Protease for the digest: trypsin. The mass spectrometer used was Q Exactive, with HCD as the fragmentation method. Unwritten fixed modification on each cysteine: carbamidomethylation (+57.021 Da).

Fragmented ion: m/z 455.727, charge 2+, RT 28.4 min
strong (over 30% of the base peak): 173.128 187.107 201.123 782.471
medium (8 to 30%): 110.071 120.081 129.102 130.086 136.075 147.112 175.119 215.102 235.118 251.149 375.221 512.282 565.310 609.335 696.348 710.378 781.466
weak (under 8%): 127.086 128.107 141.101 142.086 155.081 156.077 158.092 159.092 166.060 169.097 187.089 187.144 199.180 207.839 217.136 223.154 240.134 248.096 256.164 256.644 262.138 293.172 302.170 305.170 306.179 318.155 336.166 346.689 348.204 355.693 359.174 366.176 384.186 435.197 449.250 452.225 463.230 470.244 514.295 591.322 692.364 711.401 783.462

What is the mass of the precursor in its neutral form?
First m/z − 1.00728, then × 2: 909.439 Da.

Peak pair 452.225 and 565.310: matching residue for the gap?
The gap is 113.085, which matches leucine or isoleucine (L/I), residue mass 113.084.

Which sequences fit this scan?
DVMLNYR - fairly confident

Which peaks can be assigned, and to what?
175.119 y1+; 452.225 y3+; 565.310 y4+; 696.348 y5+; 215.102 b2+; 158.092 y1-NH3+; 435.197 y3-NH3+; 187.107 a2+; 136.075 Imm-Y

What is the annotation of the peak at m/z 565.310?
Ion y4+ is the peak at m/z 565.310: the last 4 residues (LNYR), charge 1+.

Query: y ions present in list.
y1, y3, y4 and y5.

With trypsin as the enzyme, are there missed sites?
No.

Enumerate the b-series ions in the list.
b2.